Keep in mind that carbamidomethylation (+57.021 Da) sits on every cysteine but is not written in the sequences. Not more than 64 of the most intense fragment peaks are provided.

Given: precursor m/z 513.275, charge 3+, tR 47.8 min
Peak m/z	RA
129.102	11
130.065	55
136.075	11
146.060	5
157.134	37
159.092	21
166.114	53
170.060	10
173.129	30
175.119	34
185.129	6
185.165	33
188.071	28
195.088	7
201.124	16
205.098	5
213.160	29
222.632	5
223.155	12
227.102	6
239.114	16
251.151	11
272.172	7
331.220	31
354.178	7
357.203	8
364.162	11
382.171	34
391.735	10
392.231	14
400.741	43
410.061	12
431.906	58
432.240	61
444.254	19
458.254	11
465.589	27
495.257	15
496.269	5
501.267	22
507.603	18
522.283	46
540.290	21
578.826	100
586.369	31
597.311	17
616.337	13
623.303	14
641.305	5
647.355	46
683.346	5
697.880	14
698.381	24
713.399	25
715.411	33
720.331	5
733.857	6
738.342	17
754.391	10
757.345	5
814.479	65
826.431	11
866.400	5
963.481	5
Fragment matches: 175.12: y1; 331.22: y2; 166.11: y2^2; 400.74: y6^2; 458.25: y7^2; 522.28: y8^2; 578.83: y9^2; 647.36: y10^2; 431.91: y10^3; 697.88: y11^2; 465.59: y11^3; 382.17: b3; 495.26: b4; 738.34: b6; 866.40: b7; 391.74: y6-18^2; 392.23: y6-17^2; 227.10: b2-18; 364.16: b3-18; 720.33: b6-18; 354.18: a3; 507.60: parent-17^3; 432.24: y10^3 13C; 698.38: y11^2 13C
ID: [+42.0106]-TTHIQDQILDRR 0.99
Matched intensity: 50% | Backbone bonds with an ion: 9 of 11 | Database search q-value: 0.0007 | Precursor neutral mass: 1536.803 Da

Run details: For digestion, trypsin was used. Which instrument and fragmentation? Q Exactive and HCD.